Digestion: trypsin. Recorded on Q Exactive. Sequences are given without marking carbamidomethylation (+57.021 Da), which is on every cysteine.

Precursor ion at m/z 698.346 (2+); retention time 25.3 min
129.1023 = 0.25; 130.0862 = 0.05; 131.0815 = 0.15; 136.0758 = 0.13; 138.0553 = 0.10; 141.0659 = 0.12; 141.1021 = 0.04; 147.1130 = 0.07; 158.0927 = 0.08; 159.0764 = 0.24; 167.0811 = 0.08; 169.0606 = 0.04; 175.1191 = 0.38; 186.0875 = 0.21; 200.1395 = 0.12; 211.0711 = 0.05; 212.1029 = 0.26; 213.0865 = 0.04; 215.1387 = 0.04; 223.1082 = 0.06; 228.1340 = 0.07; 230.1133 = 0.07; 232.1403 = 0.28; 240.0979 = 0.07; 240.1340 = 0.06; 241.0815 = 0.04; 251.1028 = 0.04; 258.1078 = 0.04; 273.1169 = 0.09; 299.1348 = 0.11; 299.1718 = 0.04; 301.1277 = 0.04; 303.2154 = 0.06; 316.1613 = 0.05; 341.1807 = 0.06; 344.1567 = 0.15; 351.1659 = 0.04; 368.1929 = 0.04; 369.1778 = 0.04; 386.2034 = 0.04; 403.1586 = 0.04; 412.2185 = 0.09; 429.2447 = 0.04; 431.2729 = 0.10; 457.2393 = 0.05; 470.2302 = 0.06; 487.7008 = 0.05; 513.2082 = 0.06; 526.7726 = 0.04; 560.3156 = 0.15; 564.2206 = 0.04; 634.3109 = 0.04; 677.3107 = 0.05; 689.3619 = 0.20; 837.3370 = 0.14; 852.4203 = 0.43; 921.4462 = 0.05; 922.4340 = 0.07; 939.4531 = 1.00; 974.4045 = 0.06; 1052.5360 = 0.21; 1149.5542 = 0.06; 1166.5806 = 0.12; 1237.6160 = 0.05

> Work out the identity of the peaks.
y1 +R at 175.1191; y2 +K at 303.2154; y3 +Q at 431.2729; y4 +E at 560.3156; y5 +E at 689.3619; y6 +Y at 852.4203; y7 +S at 939.4531; y7++ at 470.2302; y8 +L at 1052.5360; y8++ at 526.7726; y9 +N at 1166.5806; y10 +A at 1237.6160; b2 +AS at 159.0764; b3 +A at 230.1133; b4 +N at 344.1567; b5 +L at 457.2393; y1-NH3 at 158.0927; y7-H2O at 921.4462; y7-NH3 at 922.4340; y9-NH3 at 1149.5542; b2-H2O at 141.0659; b3-H2O at 212.1029; a2 at 131.0815; a4 at 316.1613; a5 at 429.2447; int(AN) at 186.0875; int(NL-CO) at 200.1395; int(SY-CO) at 223.1082; int(NL) at 228.1340; int(EQ-H2O) at 240.0979; int(SY) at 251.1028; int(EQ) at 258.1078; int(SAN) at 273.1169; int(ANL) at 299.1718; int(EQK-H2O) at 368.1929; int(EQK) at 386.2034; immonium Y at 136.0758

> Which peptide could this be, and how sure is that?
  ASANLSYEEQKR - 0.99

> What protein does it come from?
ABC transporter, ATP-binding protein (TDE_1403, Q73MV4), residues 579 to 590.

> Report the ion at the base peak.
Assignment for m/z 939.4531: y7, i.e. the last 7 residues (SYEEQKR), charge 1+.

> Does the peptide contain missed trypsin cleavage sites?
Yes, 1; the enzyme did not cut after K11.